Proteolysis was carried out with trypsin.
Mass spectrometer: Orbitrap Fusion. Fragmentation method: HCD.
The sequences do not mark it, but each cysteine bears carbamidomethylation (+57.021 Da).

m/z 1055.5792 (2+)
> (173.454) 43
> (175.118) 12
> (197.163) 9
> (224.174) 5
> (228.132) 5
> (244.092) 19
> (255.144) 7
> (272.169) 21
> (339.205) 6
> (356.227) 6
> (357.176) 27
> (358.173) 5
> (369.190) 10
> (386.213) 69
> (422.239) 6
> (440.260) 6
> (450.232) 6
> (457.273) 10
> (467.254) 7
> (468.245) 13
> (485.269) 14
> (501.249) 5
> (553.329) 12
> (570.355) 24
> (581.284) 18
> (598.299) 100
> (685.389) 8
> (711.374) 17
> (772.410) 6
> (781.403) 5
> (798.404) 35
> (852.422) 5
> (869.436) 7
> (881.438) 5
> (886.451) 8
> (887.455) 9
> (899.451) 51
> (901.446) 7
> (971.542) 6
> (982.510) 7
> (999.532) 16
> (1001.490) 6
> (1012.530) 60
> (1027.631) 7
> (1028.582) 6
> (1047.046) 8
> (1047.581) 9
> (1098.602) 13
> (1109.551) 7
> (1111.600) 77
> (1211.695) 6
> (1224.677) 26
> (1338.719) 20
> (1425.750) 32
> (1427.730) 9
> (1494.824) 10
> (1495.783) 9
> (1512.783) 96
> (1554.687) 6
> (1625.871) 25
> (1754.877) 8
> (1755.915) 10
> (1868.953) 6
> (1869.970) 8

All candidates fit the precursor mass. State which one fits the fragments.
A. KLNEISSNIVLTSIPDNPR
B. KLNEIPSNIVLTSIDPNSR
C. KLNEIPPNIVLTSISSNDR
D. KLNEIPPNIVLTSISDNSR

Pick A, KLNEISSNIVLTSIPDNPR.

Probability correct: 0.99
Ion assignments:
  598.299 y5
  1512.783 y14
  1111.600 y10
  386.213 y3
  1012.530 y9
  899.451 y8
  798.404 y7
  1425.750 y13
  357.176 internal LNE
  1224.677 y11
  1625.871 y15
  272.169 y2
  1338.719 y12
  244.092 internal NE
  711.374 y6
  999.532 b9
  485.269 b4
  1098.602 b10
  468.245 b4-NH3
  175.118 y1
  369.190 y3-NH3
  1494.824 b14-H2O
  457.273 a4
  1495.783 y14-NH3
  887.455 b8 M+1
  886.451 b8
  685.389 b6
  1047.046 precursor-NH3++
  1869.970 y17 M+1
  869.436 b8-NH3
  255.144 y2-NH3
  467.254 b4-H2O
  982.510 b9-NH3
  1211.695 b11
  772.410 b7
  339.205 b3-NH3
  971.542 a9
  1868.953 y17
  356.227 b3
  228.132 internal LN
  881.438 y8-H2O
  224.174 b2-H2O